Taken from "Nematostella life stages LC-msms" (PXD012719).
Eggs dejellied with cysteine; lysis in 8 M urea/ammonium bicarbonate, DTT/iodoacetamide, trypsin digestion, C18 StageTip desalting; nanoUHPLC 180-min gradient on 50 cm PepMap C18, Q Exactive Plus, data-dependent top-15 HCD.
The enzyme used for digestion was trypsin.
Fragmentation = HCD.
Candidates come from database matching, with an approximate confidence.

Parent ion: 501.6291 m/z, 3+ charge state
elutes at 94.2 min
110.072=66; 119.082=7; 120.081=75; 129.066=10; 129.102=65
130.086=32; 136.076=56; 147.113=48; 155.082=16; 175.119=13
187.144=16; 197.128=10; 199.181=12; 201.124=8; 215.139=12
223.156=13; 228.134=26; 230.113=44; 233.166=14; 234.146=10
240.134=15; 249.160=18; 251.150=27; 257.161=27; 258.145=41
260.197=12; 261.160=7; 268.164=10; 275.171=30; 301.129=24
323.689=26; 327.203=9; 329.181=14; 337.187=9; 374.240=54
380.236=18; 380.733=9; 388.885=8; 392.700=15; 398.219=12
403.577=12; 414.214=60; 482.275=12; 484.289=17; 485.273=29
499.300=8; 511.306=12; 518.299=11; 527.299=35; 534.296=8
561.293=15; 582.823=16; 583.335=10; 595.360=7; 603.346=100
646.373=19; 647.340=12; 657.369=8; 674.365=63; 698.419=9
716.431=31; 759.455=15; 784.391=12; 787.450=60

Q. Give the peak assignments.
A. 110.072: imm H | 120.081: imm F | 129.102: y1-18 | 130.086: y1-17 | 136.076: imm Y | 147.113: y1 | 187.144: internal-LT-28 | 197.128: internal-LT-18 | 215.139: internal-LT | 223.156: internal-HL-28 | 228.134: internal-QV | 230.113: internal-TQ | 233.166: internal-LF-28 | 249.160: a2 | 251.150: internal-HL | 257.161: y2-18 | 258.145: y2-17 | 261.160: internal-LF | 275.171: y2 | 301.129: internal-YH | 329.181: internal-TQV | 374.240: y3 | 398.219: internal-HLF | 414.214: b3 | 484.289: y4-18 | 485.273: y4-17 | 499.300: a4 | 511.306: internal-HLFL | 527.299: b4 | 603.346: y5 | 646.373: a5 | 674.365: b5 | 698.419: y6-18 | 716.431: y6 | 759.455: a6 | 787.450: b6

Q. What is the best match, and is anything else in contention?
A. LYHLFLLTQVQK (high)

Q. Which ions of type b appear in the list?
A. b3, b4, b5 and b6.

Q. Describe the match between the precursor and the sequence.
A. The mass error is -0.1 ppm, as the calculated m/z is 501.6292.

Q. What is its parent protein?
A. Acyl-coenzyme A oxidase (NEMVEDRAFT_v1g86003, A7RLE0), residues 514 to 525.